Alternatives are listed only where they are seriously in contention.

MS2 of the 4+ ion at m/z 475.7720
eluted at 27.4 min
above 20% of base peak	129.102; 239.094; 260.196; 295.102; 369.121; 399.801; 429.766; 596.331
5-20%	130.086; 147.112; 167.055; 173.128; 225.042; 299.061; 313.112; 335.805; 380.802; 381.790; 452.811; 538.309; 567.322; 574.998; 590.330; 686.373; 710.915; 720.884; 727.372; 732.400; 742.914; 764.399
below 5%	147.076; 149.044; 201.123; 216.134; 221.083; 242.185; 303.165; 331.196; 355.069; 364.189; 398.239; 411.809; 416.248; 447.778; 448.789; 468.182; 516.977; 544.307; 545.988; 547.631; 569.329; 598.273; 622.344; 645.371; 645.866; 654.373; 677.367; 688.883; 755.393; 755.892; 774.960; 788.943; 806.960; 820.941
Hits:
1. ISSKLQLM(+15.99)KKHQSDLK, 0.99
Modifications: oxidation on M8; Calculated mass: 1899.0612 Da; Mass error: -1.2 ppm; Explained intensity: 35%; Backbone bonds with an ion: 9 of 15; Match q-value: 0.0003; Source protein: Hematopoietic progenitor cell antigen CD34 (CD34, P28906)
Fragment matches: 129.102 is y(1)-H2O | 130.086 is y(1)-NH3 | 147.112 is y(1) | 173.128 is a(2) | 201.123 is b(2) | 242.185 is y(2)-H2O | 260.196 is y(2) | 303.165 is int SSK | 364.189 is y(6)++ | 398.239 is b(4)-H2O | 416.248 is b(4) | 468.182 is int HQSD | 538.309 is y(13)+++ | 547.631 is b(14)+++ | 567.322 is y(14)+++ | 596.331 is y(15)+++ | 622.344 is y(10)++ | 654.373 is y(11)-CH4SO++ | 677.367 is y(11)-H2O++ | 686.373 is y(11)++ | 710.915 is y(12)-CH4SO++ | 727.372 is y(6) | 742.914 is y(12)++ | 774.960 is y(13)-CH4SO++ | 806.960 is y(13)++ | 820.941 is b(14)++

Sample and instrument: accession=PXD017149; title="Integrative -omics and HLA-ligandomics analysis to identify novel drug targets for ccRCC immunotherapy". The sample comes from Homo sapiens. Sample conditions: material: tumor tissue; clinical group: clear cell renal cell carcinoma; extract: HLA class II peptides (Tü39 and L243 immunoprecipitation). Keep in mind that nobody digested this sample with a protease before measuring it. Run on LTQ Orbitrap, fragmented with HCD.